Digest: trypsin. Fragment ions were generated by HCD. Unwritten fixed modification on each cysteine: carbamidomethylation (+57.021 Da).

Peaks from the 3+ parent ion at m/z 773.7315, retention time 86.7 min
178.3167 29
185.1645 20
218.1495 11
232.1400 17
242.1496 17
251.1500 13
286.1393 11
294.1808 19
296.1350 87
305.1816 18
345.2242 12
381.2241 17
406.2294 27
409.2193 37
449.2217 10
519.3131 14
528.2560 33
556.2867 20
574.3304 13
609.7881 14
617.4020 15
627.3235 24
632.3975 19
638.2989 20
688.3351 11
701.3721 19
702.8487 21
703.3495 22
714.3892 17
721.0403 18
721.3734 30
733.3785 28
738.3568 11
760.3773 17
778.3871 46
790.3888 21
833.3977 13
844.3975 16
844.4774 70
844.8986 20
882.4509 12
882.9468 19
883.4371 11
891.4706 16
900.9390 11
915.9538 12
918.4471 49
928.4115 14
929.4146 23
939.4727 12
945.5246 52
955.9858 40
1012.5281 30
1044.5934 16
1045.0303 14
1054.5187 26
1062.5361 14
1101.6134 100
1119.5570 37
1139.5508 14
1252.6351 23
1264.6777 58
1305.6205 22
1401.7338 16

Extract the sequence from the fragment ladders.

Precursor (3+) at m/z 773.7315: neutral mass 2318.173 Da.

The y ions, taken from the C-terminus, build up from water plus a proton (19.018):
y2 218.1495: +199.1317 = tentatively A + K, order unknown
y3 305.1816: +87.0321 = S
y4 406.2294: +101.0478 = T
y5 519.3131: +113.0837 = L/I
y6 632.3975: +113.0844 = L/I
y8 844.4774: +212.0799 = tentatively D + P, order unknown
y9 945.5246: +101.0472 = T
y10 1044.5934: +99.0688 = V
y11 1101.6134: +57.0200 = G
y12 1264.6777: +163.0643 = Y
y13 1401.7338: +137.0561 = H
Subtracting the last y ion from MH+: 917.45 = an unread stretch

b series, read from the N-terminus, starting from a proton (1.007):
b ion 296.1350: +295.1277 = an unread stretch
b ion 409.2193: +113.0843 = L/I
b ion 556.2867: +147.0674 = F
b ion 627.3235: +71.0368 = A
b ion 790.3888: +163.0653 = Y
b ion 918.4471: +128.0583 = Q

Reading, N- to C-terminus: <295.1277>LFAYQHYGVT<212.0799>LLTS<199.1317> (unresolved stretches are given as masses). I and L are not distinguished.

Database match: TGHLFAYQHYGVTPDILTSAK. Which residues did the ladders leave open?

295.1277 = TGH (calculated 295.128)
212.0799 = PD (calculated 212.080)
199.1317 = AK (calculated 199.132)
The peptide's calculated mass is 2318.170 Da.

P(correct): 99%
Fragment annotation: 218.1495 is y(2), 305.1816 is y(3), 406.2294 is y(4), 519.3131 is y(5), 632.3975 is y(6), 844.4774 is y(8), 945.5246 is y(9), 1044.5934 is y(10), 1101.6134 is y(11), 1264.6777 is y(12), 1401.7338 is y(13), 701.3721 is y(13)++, 882.4509 is y(16)++, 955.9858 is y(17)++, 1012.5281 is y(18)++, 721.0403 is y(19)+++, 296.1350 is b(3), 409.2193 is b(4), 556.2867 is b(5), 627.3235 is b(6), 790.3888 is b(7), 918.4471 is b(8), 528.2560 is b(9)++, 609.7881 is b(10)++, 638.2989 is b(11)++, 738.3568 is b(13)++, 844.3975 is b(15)++, 900.9390 is b(16)++, 381.2241 is a(4), 251.1500 is internal-HL, 721.3734 is y(19)+++ isotope, 844.8986 is b(15)++ isotope, 882.9468 is y(16)++ isotope